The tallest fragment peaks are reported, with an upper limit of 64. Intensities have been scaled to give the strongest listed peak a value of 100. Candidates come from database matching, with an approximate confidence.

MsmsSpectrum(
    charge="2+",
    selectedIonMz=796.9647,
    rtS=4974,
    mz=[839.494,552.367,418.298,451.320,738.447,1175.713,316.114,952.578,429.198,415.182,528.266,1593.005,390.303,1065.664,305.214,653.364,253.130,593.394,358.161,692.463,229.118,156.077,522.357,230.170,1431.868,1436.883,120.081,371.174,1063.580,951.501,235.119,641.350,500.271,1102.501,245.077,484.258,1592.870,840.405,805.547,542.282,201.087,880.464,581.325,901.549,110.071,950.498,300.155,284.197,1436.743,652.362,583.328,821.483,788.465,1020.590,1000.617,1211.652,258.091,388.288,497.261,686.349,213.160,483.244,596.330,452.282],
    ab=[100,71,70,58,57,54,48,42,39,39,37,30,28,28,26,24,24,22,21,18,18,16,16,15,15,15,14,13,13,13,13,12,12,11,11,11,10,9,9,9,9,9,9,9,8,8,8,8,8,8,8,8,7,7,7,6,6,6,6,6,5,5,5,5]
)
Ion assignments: y1 +K(tmtpro) = 451.320 | y2 +T = 552.367 | y3 +W = 738.447 | y4 +T = 839.494 | y5 +I = 952.578 | y6 +L = 1065.664 | b2 +ID = 229.118 | b3 +E = 358.161 | b4 +A = 429.198 | b5 +V = 528.266 | b6 +L = 641.350 | y4-H2O = 821.483 | a5 = 500.271 | AVL internal = 284.197 | EAV internal = 300.155 | DEA internal = 316.114 | DEAV internal = 415.182 | whole tag = 305.214
Match: IDEAVLITWTK(tmtpro), 99%
PTMs: a TMTpro tag on K11 | Formula: C68[13C]7H122N14[15N]2O21 | Explained intensity: 50% | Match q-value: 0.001 | Protein match: Hexokinase-1 (Hk1, P05708) | Protein positions: 163-173 | Species: Rattus norvegicus

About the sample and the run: The sample material stems from Rattus norvegicus. Sample details: material: hippocampus; time: young adult (8 weeks old at start); tmt mix: ethanol gavage and water gavage rats; fraction: 24. The protein sample was treated with trypsin for digestion. The experiment used Q Exactive HF as its mass spectrometer.